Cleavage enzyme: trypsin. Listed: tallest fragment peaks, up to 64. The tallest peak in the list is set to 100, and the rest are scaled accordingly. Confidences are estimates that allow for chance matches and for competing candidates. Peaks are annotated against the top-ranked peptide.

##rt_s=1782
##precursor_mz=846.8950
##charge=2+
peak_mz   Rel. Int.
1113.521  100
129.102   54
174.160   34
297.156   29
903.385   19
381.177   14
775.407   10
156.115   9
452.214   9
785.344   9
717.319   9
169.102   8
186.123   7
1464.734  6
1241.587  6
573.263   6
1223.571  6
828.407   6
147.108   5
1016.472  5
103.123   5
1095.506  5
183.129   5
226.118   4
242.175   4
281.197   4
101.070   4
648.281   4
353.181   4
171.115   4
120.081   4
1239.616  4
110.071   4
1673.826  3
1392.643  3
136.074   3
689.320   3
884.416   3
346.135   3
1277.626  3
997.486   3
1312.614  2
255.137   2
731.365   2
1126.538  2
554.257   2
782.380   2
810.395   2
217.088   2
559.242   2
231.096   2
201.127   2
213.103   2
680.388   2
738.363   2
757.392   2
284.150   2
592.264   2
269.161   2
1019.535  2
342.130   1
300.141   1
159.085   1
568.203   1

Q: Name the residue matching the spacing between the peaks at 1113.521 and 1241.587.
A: The step is 128.066; glutamine (Q) has residue mass 128.059 and matches it.

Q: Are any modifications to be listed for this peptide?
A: Yes, list cyclisation to pyroglutamate on the N-terminus.

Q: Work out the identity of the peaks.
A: 554.257 is y4, 717.319 is y5, 903.385 is y7, 1016.472 is y8, 1113.521 is y9, 1241.587 is y10, 1312.614 is y11, 381.177 is b4, 452.214 is b5, 1095.506 is y9-H2O, 1223.571 is y10-H2O, 1392.643 is y12-NH3, 782.380 is y14-H2O(2+), 353.181 is a4, 297.156 is internal PAQ, 101.070 is imm. Q, 136.074 is imm. Y

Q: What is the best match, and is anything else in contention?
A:
1. [Gln->pyro-Glu]-QTAPAQPIGEYEYSR 0.99

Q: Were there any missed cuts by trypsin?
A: There are none.

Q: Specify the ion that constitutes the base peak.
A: Assignment for m/z 1113.521: y9, i.e. the last 9 residues (PIGEYEYSR), charge 1+.

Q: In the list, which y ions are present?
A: y4, y5, y7, y8, y9, y10 and y11.